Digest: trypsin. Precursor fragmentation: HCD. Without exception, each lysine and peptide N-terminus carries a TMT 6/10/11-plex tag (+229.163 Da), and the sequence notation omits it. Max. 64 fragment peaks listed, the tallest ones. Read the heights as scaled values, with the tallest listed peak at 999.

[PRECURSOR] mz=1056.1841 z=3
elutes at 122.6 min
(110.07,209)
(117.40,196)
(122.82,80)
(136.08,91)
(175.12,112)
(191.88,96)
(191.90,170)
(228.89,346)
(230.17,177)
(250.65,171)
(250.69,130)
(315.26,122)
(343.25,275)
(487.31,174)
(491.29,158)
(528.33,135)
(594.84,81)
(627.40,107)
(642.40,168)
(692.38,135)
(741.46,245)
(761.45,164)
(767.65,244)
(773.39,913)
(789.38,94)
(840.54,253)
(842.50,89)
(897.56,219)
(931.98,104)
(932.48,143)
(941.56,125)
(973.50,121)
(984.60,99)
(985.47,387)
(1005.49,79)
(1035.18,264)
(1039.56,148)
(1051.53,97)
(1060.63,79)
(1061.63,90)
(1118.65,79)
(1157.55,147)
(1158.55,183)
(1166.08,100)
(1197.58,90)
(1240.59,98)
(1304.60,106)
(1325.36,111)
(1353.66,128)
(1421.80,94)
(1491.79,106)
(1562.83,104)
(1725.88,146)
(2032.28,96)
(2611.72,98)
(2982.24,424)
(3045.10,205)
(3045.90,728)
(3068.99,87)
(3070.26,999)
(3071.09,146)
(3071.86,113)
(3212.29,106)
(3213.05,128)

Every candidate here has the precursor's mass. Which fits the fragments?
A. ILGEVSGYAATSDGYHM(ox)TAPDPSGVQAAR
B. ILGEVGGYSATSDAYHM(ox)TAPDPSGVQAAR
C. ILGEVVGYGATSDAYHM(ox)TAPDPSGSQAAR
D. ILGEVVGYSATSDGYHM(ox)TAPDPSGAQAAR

Candidate C, ILGEVVGYGATSDAYHM(ox)TAPDPSGSQAAR.

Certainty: very high
Fragment assignments:
110.07: imm(H)
136.08: imm(Y)
175.12: y1
230.17: tag ion
315.26: a1
343.25: b1
642.40: b4
741.46: b5
773.39: y8
840.54: b6
897.56: b7
931.98: b16++
932.48: b16++ isotope
985.47: y10
1005.49: b17++
1060.63: b8
1061.63: b8 isotope
1157.55: y12
1158.55: y12 isotope
1197.58: b21++
1240.59: y13-CH4SO
1304.60: y13
1491.79: b13
1562.83: b14
1725.88: b15